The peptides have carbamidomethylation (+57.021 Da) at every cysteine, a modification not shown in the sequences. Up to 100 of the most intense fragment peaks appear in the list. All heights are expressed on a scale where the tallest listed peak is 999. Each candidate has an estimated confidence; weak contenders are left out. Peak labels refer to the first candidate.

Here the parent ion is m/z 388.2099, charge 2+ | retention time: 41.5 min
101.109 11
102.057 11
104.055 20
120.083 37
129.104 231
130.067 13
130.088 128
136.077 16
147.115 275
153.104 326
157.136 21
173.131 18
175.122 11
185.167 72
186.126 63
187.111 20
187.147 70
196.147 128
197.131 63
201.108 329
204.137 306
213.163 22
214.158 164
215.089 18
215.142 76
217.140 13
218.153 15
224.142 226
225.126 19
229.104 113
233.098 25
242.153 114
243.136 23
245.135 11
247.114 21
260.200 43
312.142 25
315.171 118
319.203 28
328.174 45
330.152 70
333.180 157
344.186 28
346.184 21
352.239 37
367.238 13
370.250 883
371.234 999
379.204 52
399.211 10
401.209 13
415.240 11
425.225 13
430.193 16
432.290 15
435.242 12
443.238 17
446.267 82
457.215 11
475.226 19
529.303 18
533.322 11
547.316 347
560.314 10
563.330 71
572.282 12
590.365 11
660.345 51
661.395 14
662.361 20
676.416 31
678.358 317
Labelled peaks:
- immonium K, 101.11
- immonium E, 102.06
- immonium M, 104.06
- y(1)-H2O, 129.10
- y(1)-NH3, 130.09
- y(1), 147.12
- y(2)-H2O, 186.13
- y(2)-NH3, 187.11
- a(2), 201.11
- y(2), 204.14
- b(2), 229.10
- b(3)-H2O, 312.14
- y(3)-H2O, 315.17
- internal-MTL-H2O, 328.17
- b(3), 330.15
- y(3), 333.18
- internal-TLE, 344.19
- internal-MTL, 346.18
- precursor-H2O++, 379.20
- internal-TLEG, 401.21
- a(4), 415.24
- b(4)-H2O, 425.23
- b(4), 443.24
- y(4), 446.27
- internal-MTLE, 475.23
- y(5)-H2O, 529.30
- y(5), 547.32
- b(5), 572.28
- y(6)-H2O, 660.35
- y(6), 678.36
Sequences that fit:
  PMTLEGK (0.99)
Precursor mass error: +13.7 ppm | Share of listed intensity explained: 44% | Bond coverage: 6 of 6 | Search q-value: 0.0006 | Peptide ends: one end was not made by the enzyme | Order not shown by the fragments: none

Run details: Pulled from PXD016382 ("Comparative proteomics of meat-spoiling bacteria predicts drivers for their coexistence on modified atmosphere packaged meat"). The sample: material: bacterial cells; medium: meat simulation medium; time: exponential growth phase. The protease here was trypsin. The spectra come from Q Exactive HF-X, and fragmentation was by HCD.